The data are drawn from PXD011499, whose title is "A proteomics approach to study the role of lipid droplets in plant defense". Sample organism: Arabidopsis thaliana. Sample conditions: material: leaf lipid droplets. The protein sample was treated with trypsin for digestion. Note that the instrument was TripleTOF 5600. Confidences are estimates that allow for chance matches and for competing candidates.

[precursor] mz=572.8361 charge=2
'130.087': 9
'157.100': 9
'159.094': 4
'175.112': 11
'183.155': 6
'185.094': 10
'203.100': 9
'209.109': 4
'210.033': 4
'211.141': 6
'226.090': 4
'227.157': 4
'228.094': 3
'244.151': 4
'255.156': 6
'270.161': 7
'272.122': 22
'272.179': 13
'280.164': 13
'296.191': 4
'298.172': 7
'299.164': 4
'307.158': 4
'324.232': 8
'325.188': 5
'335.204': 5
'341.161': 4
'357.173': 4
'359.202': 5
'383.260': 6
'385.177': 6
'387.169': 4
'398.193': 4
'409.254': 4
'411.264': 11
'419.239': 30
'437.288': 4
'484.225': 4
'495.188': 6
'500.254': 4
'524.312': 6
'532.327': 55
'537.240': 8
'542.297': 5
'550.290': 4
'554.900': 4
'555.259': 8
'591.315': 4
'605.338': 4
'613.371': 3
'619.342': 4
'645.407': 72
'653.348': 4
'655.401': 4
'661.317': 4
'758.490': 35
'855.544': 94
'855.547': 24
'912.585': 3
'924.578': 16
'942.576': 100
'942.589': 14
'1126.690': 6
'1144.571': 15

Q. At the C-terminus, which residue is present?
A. Arginine, written R.

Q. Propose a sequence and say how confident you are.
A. TTSPLILFPR [confident]

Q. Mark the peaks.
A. y8 942.576, y7 855.544, y5 645.407, y4 532.327, y6 758.490, y3 419.239, b3-H2O 272.122, b2-H2O 185.094, b2 203.100

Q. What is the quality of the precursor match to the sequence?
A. The calculated m/z comes out at 572.8399, for an error of -6.6 ppm.